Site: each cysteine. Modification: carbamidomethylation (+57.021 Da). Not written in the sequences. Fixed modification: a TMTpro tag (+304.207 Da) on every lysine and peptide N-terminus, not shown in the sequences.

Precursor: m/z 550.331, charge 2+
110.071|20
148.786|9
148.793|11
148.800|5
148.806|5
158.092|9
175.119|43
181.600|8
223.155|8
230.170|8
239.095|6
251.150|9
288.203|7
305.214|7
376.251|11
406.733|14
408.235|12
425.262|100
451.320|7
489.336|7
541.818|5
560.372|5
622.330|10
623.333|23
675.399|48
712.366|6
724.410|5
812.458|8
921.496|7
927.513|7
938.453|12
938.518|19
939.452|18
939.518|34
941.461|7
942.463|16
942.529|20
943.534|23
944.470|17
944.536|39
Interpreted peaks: {"175.12": "y1 +R", "288.20": "y2 +I", "425.26": "y3 +H", "724.41": "y6 +IAD", "376.25": "b1 +A", "489.34": "b2 +I", "560.37": "b3 +A", "675.40": "b4 +D", "812.46": "b5 +H", "406.73": "b5++", "158.09": "y1-NH3", "408.24": "y3-NH3", "541.82": "prec-NH3++", "223.16": "internal HI-CO", "251.15": "internal HI", "110.07": "immonium H", "305.21": "tag ion"}
Best hit: AIADHIR (confidence 99%)
Modified residues: only the fixed ones
Formula: C42[13C]7H83N13[15N]2O13
Calculated mass: 1098.6470 Da
Matched intensity: 50%
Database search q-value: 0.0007
Taxon: Mus musculus
Observed mass: 1098.647 Da
Order not fixed by the main ion series: none

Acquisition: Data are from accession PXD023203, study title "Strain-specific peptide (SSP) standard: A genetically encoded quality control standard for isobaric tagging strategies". Biological source: Mus musculus. The sample: material: liver; mixed channels: liver from 8 mouse strains (129S1/SvImJ, A/J, C57BL/6J, CAST/EiJ, NOD/ShiLtJ, NZO/HlLtJ, PWK/PhJ, WSB/EiJ). Proteins were proteolysed with trypsin. Acquired on Orbitrap Eclipse with HCD.